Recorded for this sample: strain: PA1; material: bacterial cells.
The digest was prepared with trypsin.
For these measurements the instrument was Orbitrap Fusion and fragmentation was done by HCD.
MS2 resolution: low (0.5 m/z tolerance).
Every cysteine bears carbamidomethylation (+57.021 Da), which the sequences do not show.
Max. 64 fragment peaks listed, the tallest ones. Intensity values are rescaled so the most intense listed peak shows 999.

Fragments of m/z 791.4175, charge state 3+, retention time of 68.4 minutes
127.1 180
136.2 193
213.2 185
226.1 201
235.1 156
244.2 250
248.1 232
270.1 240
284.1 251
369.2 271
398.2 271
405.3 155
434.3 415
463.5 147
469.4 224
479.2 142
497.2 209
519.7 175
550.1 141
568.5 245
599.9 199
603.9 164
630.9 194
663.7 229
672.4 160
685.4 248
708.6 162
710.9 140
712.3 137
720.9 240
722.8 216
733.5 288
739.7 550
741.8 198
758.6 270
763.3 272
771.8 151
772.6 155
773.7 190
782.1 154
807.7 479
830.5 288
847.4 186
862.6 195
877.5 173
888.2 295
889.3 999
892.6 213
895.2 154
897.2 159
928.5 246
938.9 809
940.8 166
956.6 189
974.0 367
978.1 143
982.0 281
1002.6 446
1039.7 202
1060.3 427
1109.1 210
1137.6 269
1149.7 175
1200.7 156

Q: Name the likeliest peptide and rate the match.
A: VGPDGAVYAVTEDDGQIVKLTPK
Match probability: 99%

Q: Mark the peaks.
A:
889.3 y16^2+
938.9 y17^2+
739.7 y21^3+
807.7 y15^2+
1002.6 y19^2+
1060.3 y20^2+
974.0 y18^2+
830.5 b9
369.2 b4
244.2 y2
685.4 y6
568.5 y5-H2O or a7
722.8 y13^2+
497.2 b6
226.1 a3 or y2-H2O
136.2 imm(Y)
479.2 b6-H2O
550.1 y10^2+

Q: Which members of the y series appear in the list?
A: y2, y6, y10, y13, y15, y16, y17, y18, y19, y20 and y21.

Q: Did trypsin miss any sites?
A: 1; cleavage was missed after K19.